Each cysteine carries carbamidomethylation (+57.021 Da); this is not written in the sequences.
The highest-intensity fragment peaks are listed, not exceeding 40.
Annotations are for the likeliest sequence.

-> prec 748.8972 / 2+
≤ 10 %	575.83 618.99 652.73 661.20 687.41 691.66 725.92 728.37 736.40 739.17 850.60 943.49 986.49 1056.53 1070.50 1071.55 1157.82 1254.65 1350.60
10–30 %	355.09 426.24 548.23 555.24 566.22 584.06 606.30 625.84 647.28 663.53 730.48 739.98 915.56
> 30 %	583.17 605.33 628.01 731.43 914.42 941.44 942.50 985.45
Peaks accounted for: 628.01 = y12++, 914.42 = y8, 583.17 = b7, 985.45 = y9, 915.56 = y8 M+1, 663.53 = y13++, 566.22 = b7-NH3, 739.98 = p-H2O++, 555.24 = a7, 647.28 = y5, 584.06 = b7 M+1, 986.49 = y9 M+1, 1056.53 = y10, 618.99 = y12-H2O++, 850.60 = b10, 1254.65 = y12, 1350.60 = b14, 728.37 = y6-H2O
Candidates:
1. GNAPTAAPAVQLMQK - 0.99
Molecular formula: C64H109N19O20S
Mass error: -1.2 ppm
Intensity explained: 57%
Bonds covered: 7 of 14
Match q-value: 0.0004
From protein: Uncharacterized protein (KP509_07G075600, A0A8T2UMQ1)
Position in protein: 143-157
Order taken from the database: G1-N2, P4-T5, P8-V10, Q11-Q14

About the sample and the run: The analysed material came from Ceratopteris richardii. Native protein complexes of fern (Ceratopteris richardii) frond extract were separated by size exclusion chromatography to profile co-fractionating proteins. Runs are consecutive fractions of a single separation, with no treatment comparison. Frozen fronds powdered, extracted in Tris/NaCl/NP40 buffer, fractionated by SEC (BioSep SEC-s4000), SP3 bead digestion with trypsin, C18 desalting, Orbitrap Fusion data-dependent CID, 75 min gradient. The sample: run type: fraction series; material: frond extract; extract: native extract, size exclusion chromatography. Proteolysis: trypsin. Instrument: Orbitrap Fusion. Expect fragment mass errors of up to 0.5 m/z.